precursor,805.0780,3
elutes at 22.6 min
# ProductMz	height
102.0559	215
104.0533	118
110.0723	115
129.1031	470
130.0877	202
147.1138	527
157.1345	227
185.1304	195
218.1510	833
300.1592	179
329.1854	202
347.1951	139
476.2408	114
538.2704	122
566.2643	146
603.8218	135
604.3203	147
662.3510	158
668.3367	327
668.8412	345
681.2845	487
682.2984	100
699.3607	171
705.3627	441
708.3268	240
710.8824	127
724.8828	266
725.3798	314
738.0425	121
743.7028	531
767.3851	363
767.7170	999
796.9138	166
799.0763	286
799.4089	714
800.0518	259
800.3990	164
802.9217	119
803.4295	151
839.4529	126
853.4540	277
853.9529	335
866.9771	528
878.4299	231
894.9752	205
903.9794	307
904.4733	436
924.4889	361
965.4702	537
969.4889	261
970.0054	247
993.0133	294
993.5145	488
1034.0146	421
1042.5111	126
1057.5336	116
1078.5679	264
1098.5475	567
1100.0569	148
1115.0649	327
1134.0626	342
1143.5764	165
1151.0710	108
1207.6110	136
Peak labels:
y1 +K	147.1138
y2 +A	218.1510
y3 +E	347.1951
y4 +E	476.2408
y6 +TM	708.3268
y8 +GL	878.4299
y11 +EIS	1207.6110
y14^2 +RLQ	802.9217
y15^2 +K	866.9771
y16^2 +D	924.4889
y17^2 +H	993.0133
y18^2 +E	1057.5336
y18^3	705.3627
y19^2 +D	1115.0649
y19^3	743.7028
y20^3 +A	767.3851
b2 +LA	185.1304
b3 +D	300.1592
b5 +EH	566.2643
b6 +D	681.2845
b8 +KR	965.4702
b9 +L	1078.5679
b10^2 +Q	603.8218
b11^2 +E	668.3367
b12^2 +I	724.8828
b14^2 +SG	796.9138
b15^2 +L	853.4540
b16^2 +T	903.9794
b17^2 +M	969.4889
b18^2 +E	1034.0146
b19^2 +E	1098.5475
b20^2 +A	1134.0626
y1-H2O	129.1031
y1-NH3	130.0877
y3-H2O	329.1854
b16-H2O^2	894.9752
a2	157.1345
p-H2O^3	799.0763
p-NH3^3	799.4089
imm E	102.0559
imm M	104.0533
imm H	110.0723
b10^2 isotope	604.3203
b11^2 isotope	668.8412
b12^2 isotope	725.3798
y14^2 isotope	803.4295
b15^2 isotope	853.9529
b16^2 isotope	904.4733
y17^2 isotope	993.5145
Ranking:
1. LADEHDKRLQEISGLTMEEAK: near certain
Calculated monoisotopic mass: 2412.1955 Da
Share of listed intensity explained: 83%
From protein: Ribonuclease Y (rny, A0A4P6HP30)
Position in protein: 135-155
Order taken from the database: none

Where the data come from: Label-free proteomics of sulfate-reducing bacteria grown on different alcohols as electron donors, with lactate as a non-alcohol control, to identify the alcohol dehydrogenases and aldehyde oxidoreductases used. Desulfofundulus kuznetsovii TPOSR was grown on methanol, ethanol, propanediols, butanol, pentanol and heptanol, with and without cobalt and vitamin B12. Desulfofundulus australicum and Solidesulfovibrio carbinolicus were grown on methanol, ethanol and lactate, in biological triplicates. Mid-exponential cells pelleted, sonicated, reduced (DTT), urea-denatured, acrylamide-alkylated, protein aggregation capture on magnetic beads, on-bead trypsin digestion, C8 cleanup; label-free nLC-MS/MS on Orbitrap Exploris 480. The sample: material: cells; genotype: wild type; treatment: electron donor: ethanol; dose: 20 mM; medium: sulfate basal medium with cobalt and vitamin B12; time: mid-exponential phase. The digesting enzyme was trypsin. Run on Orbitrap Exploris 480, fragmented with HCD.